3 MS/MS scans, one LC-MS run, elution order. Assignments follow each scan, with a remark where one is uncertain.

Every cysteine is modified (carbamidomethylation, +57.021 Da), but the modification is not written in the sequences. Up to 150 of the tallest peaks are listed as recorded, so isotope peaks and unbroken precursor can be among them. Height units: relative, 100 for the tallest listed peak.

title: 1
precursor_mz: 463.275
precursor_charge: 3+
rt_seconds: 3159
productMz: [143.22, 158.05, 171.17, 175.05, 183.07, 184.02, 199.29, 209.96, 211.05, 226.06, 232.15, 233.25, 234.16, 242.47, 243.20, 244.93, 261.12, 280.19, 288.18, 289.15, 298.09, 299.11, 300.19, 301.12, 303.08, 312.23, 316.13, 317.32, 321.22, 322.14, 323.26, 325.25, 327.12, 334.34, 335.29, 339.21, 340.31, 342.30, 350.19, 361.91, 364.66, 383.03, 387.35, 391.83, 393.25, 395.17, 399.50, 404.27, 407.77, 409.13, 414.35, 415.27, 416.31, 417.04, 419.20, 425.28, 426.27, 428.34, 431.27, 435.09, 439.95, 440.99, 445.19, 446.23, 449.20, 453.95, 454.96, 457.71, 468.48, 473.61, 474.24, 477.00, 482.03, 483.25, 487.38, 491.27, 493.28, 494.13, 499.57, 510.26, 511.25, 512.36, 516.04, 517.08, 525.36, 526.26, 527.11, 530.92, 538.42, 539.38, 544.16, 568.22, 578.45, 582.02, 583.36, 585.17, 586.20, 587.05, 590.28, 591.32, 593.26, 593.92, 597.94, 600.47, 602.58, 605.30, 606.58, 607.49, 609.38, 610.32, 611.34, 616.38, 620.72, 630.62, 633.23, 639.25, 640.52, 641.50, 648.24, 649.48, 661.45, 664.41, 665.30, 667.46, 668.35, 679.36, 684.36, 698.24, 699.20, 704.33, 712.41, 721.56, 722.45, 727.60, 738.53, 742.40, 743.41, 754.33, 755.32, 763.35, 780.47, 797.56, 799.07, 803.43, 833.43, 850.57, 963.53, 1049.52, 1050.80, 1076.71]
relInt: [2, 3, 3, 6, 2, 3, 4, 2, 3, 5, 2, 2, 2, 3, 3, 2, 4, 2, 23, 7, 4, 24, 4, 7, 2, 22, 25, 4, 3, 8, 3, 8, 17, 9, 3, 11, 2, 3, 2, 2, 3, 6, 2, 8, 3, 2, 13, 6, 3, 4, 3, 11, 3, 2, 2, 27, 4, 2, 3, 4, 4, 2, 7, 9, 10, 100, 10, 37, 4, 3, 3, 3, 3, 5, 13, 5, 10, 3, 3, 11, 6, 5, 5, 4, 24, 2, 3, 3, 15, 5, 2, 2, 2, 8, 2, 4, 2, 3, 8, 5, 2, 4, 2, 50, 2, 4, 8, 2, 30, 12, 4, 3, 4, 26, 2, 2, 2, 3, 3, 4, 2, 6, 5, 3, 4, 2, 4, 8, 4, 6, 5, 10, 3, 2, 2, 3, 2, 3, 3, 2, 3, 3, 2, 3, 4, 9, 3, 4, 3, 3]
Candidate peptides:
1) KPIPGLDELLHR: 0.99
Peptide ends: one end was not made by the enzyme
What each peak is: 175.05 (y1), 312.23 (y2), 425.28 (y3), 538.42 (y4), 667.46 (y5), 334.34 (y5^2+), 1049.52 (y9), 525.36 (y9^2+), 582.02 (y10^2+), 630.62 (y11^2+), 339.21 (b3), 493.28 (b5), 721.56 (b7), 850.57 (b8), 963.53 (b9), 1076.71 (b10), 457.71 (parent-18^3+), 426.27 (y3 13C), 494.13 (b5 13C), 539.38 (y4 13C), 722.45 (b7 13C)

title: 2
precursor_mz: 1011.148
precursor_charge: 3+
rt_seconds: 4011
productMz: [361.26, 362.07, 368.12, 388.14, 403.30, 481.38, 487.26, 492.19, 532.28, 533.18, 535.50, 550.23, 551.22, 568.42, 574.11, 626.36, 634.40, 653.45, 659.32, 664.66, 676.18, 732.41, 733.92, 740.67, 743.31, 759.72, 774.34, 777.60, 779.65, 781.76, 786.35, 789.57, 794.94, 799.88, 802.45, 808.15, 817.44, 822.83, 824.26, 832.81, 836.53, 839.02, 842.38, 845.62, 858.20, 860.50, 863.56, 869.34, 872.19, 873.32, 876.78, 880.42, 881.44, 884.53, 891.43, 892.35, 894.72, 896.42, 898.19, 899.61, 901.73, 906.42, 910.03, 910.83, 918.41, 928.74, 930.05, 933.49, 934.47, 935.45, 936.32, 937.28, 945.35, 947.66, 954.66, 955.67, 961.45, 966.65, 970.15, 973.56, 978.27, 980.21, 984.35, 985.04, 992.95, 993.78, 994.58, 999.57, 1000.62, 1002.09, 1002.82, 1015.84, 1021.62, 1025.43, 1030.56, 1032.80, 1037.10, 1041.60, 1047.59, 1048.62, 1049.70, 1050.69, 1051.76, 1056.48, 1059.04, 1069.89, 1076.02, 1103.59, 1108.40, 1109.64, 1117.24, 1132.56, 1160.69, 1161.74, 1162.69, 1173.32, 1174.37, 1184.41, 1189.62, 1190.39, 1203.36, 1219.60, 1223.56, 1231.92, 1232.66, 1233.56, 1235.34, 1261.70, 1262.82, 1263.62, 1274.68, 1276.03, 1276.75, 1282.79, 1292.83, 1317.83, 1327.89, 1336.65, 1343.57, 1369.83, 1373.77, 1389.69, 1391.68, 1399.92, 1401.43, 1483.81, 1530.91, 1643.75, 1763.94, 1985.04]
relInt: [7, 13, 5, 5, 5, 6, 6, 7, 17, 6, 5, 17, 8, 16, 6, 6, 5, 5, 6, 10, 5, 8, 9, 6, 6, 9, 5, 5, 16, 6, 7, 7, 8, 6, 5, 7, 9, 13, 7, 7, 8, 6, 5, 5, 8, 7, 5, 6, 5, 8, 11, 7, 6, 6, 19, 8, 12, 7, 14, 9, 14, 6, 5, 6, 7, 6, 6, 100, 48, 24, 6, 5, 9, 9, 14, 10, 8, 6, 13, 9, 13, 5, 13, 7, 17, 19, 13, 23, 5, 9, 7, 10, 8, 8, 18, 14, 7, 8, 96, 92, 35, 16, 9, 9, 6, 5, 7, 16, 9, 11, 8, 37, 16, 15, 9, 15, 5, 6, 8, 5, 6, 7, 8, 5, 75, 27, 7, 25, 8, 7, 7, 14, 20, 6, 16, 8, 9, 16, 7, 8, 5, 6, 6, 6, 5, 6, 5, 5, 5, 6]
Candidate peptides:
1) MTFTSPCFPDDKLTQ[Deamidated]TINPGDELQFK: 0.65
2) MTFTSPCFPDDKLTQTIN[Deamidated]PGDELQFK: 0.10
3) MTFTSPCFPDDKLTQTINPGDELQFK as its M+1 isotope: 0.05
What each peak is (best match): 535.50 (y4), 836.53 (y7), 933.49 (y8), 1047.59 (y9), 1160.69 (y10), 1261.70 (y11), 1232.66 (y21^2+), 1276.03 (y22^2+), 481.38 (b4), 568.42 (b5), 1985.04 (b17), 992.95 (b17^2+), 1369.83 (b24^2+), 1373.77 (y12-17), 1021.62 (y18-18^2+), 1317.83 (y23-18^2+), 550.23 (b5-18), 1030.56 (y18^2+ or y9-17), 551.22 (b5-18 13C), 934.47 (y8 13C), 1262.82 (y11 13C)

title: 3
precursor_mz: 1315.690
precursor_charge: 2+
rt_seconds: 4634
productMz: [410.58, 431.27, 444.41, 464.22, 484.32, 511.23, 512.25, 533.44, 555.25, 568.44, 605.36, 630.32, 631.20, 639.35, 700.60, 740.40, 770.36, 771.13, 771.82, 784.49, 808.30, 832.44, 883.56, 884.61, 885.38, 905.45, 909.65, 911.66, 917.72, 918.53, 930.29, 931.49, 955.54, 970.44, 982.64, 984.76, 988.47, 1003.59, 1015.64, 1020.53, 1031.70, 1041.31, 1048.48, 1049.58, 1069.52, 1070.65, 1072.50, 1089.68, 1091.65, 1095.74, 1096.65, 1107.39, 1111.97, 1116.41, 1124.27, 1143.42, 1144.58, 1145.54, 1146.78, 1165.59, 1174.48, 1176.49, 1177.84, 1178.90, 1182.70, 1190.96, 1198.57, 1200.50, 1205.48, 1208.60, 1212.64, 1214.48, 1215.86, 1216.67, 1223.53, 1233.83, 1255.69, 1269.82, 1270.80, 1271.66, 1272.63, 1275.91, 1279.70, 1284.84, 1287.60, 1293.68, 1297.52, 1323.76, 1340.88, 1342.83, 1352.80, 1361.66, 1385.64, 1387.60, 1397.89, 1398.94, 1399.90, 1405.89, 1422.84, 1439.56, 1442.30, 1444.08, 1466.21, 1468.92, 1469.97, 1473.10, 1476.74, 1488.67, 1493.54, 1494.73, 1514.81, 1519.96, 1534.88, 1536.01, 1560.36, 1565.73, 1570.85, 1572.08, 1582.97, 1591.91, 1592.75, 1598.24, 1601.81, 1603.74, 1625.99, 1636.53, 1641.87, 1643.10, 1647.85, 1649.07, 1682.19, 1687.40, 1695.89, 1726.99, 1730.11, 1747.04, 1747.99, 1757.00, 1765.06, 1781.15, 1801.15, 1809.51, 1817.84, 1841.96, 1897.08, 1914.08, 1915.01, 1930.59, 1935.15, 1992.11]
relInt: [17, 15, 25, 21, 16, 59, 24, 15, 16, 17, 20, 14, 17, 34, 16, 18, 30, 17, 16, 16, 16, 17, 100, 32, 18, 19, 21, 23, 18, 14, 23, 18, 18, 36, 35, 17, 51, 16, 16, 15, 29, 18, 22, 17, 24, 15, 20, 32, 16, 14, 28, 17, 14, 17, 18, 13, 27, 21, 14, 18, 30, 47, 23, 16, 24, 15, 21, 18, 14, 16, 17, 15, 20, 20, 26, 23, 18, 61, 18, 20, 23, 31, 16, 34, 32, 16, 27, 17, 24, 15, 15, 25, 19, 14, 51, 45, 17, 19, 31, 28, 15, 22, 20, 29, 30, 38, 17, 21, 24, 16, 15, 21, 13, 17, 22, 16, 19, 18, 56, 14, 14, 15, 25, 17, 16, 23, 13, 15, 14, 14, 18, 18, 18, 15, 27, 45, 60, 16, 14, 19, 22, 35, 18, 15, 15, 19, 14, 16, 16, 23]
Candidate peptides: unassigned

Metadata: Species sampled: Cutibacterium granulosum DSM 20700. The enzyme used for digestion was trypsin. Acquisition details: instrument Orbitrap Fusion Lumos, fragmentation CID. Fragments were measured at unit resolution, so match them within 0.5 m/z.